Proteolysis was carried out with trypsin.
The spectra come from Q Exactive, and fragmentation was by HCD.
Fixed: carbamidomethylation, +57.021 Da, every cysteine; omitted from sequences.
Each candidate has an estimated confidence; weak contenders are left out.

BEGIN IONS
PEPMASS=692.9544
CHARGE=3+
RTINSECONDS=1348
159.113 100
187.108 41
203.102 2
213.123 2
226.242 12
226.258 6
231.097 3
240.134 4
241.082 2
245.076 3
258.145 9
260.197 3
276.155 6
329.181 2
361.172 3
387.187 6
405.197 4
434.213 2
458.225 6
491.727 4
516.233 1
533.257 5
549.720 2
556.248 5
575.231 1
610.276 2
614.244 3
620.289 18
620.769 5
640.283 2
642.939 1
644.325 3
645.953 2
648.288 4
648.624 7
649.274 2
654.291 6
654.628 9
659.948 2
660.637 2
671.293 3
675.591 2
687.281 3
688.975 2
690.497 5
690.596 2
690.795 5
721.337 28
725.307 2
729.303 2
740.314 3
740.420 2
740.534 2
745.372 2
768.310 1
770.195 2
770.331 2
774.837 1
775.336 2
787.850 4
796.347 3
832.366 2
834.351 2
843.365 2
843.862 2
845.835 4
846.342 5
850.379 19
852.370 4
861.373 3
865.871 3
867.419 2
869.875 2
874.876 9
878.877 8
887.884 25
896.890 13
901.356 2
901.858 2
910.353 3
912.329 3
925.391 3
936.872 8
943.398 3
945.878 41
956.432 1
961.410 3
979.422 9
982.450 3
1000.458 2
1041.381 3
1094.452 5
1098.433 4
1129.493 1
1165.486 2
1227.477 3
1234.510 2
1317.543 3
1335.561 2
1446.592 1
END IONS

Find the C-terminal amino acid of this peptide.
Lysine (K)

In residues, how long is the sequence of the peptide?
The peptide has 18 residues.

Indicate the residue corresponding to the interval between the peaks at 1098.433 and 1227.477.
The residue mass of glutamate (E) is 129.043, which matches the gap of 129.044.

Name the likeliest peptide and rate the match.
1. SVAEKETS(+79.97)ADEETSQEEK	98%

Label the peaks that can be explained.
159.113 = a2, 187.108 = b2, 203.102 = y3 2+, 231.097 = int ET, 240.134 = b3-H2O, 245.076 = int DE, 258.145 = b3, 276.155 = y2, 329.181 = int AEK, 361.172 = y6 2+, 387.187 = b4, 405.197 = y3, 458.225 = int AEKE, 516.233 = y4-NH3, 533.257 = y4, 549.720 = b10 2+, 614.244 = b11 2+, 620.289 = y5, 644.325 = b6, 687.281 = precursor-NH3 3+, 721.337 = y6, 745.372 = b7, 787.850 = b15-H3PO4 2+, 832.366 = y7-H2O, 845.835 = y14 2+, 846.342 = y14 2+ iso1, 850.379 = y7, 852.370 = b16-H3PO4 2+, 861.373 = y15-H3PO4 2+, 896.890 = y16-H3PO4 2+, 901.356 = b16 2+, 901.858 = b16 2+ iso1, 910.353 = y15 2+, 936.872 = y16-H2O 2+, 945.878 = y16 2+, 961.410 = y8-H2O, 979.422 = y8, 1000.458 = b10-H3PO4, 1094.452 = y9, 1098.433 = b10, 1129.493 = b11-H3PO4, 1165.486 = y10, 1227.477 = b11, 1234.510 = y11-H3PO4, 1335.561 = y12-H3PO4